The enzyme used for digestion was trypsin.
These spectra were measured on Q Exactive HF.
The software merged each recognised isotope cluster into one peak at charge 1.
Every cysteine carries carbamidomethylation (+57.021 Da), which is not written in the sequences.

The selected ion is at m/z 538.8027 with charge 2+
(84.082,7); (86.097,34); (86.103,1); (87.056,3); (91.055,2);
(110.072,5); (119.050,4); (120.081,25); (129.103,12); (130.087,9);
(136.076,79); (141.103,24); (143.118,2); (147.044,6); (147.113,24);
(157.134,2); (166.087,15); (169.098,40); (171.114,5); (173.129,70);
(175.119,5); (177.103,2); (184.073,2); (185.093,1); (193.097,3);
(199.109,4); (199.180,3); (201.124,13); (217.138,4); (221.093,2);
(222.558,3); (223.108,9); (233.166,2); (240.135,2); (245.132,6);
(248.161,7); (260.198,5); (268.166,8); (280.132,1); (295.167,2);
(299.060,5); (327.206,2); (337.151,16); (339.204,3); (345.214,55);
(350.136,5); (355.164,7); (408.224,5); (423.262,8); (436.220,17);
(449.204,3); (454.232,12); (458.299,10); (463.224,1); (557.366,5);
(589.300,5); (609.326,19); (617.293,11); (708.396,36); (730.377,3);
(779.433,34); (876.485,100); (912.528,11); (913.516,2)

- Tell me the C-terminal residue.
  It is lysine (K).

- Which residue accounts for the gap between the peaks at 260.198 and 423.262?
  The peaks are 163.064 apart, matching tyrosine (Y) with residue mass 163.063.

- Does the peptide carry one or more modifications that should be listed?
  No.

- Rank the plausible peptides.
  SLPAVADYIK (confidence 99%)

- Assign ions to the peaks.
  y1 at 147.113, y2 at 260.198, y3 at 423.262, y5 at 609.326, y6 at 708.396, y7 at 779.433, y8 at 876.485, b2 at 201.124, y1-18 at 129.103, y1-17 at 130.087, a2 at 173.129, internal-PA-28 at 141.103, internal-AV-28 at 143.118, internal-PA at 169.098, internal-AV at 171.114, internal-PAV at 268.166, internal-PAVA at 339.204, internal-ADY at 350.136, internal-VADY at 449.204, internal-PAVAD at 454.232, internal-PAVADY at 617.293, imm. K-17 at 84.082, imm. L/I at 86.097, imm. Y at 136.076

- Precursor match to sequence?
  The calculated m/z equals 538.8030; accordingly, the error equals -0.5 ppm.

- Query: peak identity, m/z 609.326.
  The annotation at m/z 609.326 is y5, which stands for the last 5 residues (ADYIK), charge 1+.

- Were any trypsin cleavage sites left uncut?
  Missed cleavages: none.